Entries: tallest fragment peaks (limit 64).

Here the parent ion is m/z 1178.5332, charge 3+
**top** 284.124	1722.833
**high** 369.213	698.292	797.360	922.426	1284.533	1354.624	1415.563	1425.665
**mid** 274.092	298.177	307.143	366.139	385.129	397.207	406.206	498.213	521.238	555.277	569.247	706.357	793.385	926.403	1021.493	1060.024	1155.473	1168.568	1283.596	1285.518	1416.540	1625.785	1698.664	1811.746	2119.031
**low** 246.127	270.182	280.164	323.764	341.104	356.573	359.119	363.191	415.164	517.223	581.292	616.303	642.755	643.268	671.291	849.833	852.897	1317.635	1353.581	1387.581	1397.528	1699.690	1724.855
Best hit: SHC[+57.0215]IAEVENDEMPADLPSLAADFVESK[+57.0215]DVC[+57.0215]K (90%)
Modified residues: carbamidomethylation on C3, carbamidomethylation on K27 and carbamidomethylation on C30
Calculated monoisotopic mass: 3532.5796 Da
Explained intensity: 87%
Backbone bonds with an ion: 23 of 30
Organism: Homo sapiens
Order taken from the database: S1-C3, N9-D10, P13-D15, S18-L19, C30-K31
Peaks accounted for:
307.143: y2
406.206: y3
521.238: y4
706.357: y5
793.385: y6
922.426: y7
1021.493: y8
1168.568: y9
1283.596: y10
1354.624: y11
1425.665: y12
1625.785: y14
1722.833: y15
2119.031: y19
1060.024: y19++
385.129: b3
498.213: b4
569.247: b5
698.292: b6
797.360: b7
926.403: b8
1155.473: b10
1284.533: b11
642.755: b11++
1415.563: b12
1698.664: b15
849.833: b15++
1811.746: b16
1397.528: b12-H2O
280.164: LPS-H2O internal
284.124: PAD internal
298.177: LPS internal
359.119: END internal
369.213: PSLA internal
397.207: PADL internal
415.164: MPAD internal
517.223: ESK[+57.0215]D internal
555.277: PSLAAD internal
581.292: PADLPS internal

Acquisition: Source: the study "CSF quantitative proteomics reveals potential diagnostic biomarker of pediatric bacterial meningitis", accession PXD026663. The sample was taken from Homo sapiens. Sample conditions: material: cerebrospinal fluid. Proteins were digested with trypsin. MS/MS acquired on Q Exactive. Fragments with a clear isotope pattern were recalculated as singly charged ions.